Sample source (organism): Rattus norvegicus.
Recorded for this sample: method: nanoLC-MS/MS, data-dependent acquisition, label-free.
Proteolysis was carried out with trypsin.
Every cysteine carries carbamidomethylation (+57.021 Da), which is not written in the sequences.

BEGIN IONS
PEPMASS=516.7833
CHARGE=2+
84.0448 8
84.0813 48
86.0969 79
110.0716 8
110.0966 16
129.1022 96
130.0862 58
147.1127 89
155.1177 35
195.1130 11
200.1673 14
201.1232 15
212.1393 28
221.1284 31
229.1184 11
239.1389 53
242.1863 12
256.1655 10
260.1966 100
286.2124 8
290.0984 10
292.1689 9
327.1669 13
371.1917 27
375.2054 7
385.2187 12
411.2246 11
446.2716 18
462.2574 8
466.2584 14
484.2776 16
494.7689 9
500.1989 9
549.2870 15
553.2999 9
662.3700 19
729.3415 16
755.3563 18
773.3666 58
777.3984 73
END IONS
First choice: (+26)-TKDLSSDIK [probable, 90%]
Modified residues: an acetaldehyde adduct on the N-terminus | Theoretical neutral mass: 1031.5499 Da | Error: +2.1 ppm | Matched intensity: 75% | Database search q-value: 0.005
Peak labels:
147.1127,y1
260.1966,y2
462.2574,y4
549.2870,y5
662.3700,y6
777.3984,y7
256.1655,b2
371.1917,b3
484.2776,b4
773.3666,b7
129.1022,y1-H2O
130.0862,y1-NH3
242.1863,y2-H2O
239.1389,b2-NH3
553.2999,b5-H2O
755.3563,b7-H2O
201.1232,internal LS
229.1184,internal DL
290.0984,internal SSD
84.0813,imm(K-NH3)
86.0969,imm(L/I)